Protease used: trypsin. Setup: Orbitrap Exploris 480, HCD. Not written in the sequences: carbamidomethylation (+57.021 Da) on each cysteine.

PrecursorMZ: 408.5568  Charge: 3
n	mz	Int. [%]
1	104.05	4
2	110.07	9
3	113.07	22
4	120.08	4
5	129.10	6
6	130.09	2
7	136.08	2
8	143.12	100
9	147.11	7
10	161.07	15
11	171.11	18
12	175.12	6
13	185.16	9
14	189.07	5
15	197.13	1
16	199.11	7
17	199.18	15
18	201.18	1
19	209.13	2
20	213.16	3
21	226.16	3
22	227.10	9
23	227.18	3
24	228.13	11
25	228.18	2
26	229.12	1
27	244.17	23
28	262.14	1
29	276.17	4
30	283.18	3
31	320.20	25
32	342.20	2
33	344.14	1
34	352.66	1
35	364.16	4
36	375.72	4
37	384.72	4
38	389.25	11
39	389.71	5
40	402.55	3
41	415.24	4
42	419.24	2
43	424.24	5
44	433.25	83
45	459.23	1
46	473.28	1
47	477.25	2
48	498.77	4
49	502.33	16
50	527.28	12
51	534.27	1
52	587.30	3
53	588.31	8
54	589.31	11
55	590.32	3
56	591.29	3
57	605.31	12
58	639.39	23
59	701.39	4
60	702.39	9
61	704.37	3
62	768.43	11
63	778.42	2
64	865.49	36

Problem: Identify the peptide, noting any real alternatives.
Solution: GLGMPEHLITR
ID confidence: 99%
Not ruled out: nothing close

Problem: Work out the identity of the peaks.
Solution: 143.12 is a2, 433.25 is y7++, 865.49 is y7, 320.20 is y5++, 639.39 is y5, 171.11 is b2, 502.33 is y4, 161.07 is int. GM-CO, 527.28 is y9++, 768.43 is y6, 389.25 is y3, 228.13 is b3, 110.07 is imm(H), 227.10 is int. PE, 199.11 is int. PE-CO, 175.12 is y1, 424.24 is y7-H2O++, 189.07 is int. GM, 384.72 is y6++, 104.05 is imm(M), 364.16 is int. PEH, 498.77 is y8++, 375.72 is y6-H2O++, 276.17 is y2, 402.55 is precursor-H2O+++, 477.25 is int. PEHL, 352.66 is b7-H2O++

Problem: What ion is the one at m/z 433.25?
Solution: The ion at m/z 433.25 is y7++, corresponding to the last 7 residues (PEHLITR), charge 2+.